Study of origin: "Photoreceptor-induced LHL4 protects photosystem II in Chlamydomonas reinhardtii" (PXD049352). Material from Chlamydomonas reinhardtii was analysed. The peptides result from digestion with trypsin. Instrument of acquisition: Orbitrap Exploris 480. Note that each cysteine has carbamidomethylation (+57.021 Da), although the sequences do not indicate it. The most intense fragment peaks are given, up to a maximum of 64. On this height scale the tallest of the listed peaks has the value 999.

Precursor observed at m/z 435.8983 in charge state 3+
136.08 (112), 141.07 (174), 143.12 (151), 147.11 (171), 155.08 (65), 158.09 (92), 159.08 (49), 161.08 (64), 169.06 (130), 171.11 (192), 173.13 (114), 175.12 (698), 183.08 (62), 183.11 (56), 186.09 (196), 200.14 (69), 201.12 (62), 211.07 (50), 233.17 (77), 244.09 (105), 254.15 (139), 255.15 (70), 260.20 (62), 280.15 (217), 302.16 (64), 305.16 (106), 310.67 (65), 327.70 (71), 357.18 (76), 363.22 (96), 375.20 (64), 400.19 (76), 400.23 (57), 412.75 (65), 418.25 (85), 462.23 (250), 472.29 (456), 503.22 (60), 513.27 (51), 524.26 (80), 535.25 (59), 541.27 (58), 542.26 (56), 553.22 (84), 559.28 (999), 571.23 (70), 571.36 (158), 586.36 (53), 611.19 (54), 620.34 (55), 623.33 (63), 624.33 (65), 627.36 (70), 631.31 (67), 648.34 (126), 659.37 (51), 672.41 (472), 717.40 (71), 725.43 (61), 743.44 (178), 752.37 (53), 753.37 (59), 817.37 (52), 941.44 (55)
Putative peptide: YKDQLVPSAER - near certain
PTMs: none; Chemical formula: C57H92N16O19; Calculated mass: 1304.6725 Da; Cleavages seen: 6 of 10; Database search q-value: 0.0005; Species: Chlamydomonas reinhardtii
Fragment matches:
imm(Y) 136.08
y1-NH3 158.09
y1 175.12
y5(2+) 280.15
DQL internal 357.18
y3 375.20
y4 462.23
b4 535.25
y5-H2O 541.27
y5-NH3 542.26
y5 559.28
a5 620.34
b5-NH3 631.31
b5 648.34